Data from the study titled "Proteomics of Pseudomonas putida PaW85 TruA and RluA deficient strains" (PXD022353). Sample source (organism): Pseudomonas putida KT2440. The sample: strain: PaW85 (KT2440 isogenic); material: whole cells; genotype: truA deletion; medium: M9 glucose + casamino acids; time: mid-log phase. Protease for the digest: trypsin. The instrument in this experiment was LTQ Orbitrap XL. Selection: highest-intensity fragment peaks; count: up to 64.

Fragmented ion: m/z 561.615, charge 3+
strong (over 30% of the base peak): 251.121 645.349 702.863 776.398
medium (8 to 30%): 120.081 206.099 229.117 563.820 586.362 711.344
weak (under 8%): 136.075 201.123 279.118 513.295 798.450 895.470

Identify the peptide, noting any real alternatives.
* MFDYTARPDLLQGR	0.99

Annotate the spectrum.
- imm F, 120.081
- imm Y, 136.075
- DL-CO internal, 201.123
- DL internal, 229.117
- a2, 251.121
- b2, 279.118
- y9++, 513.295
- y10++, 563.820
- y5, 586.362
- y11++, 645.349
- y12++, 702.863
- y13++, 776.398
- y7, 798.450

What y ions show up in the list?
y5, y7, y9, y10, y11, y12 and y13.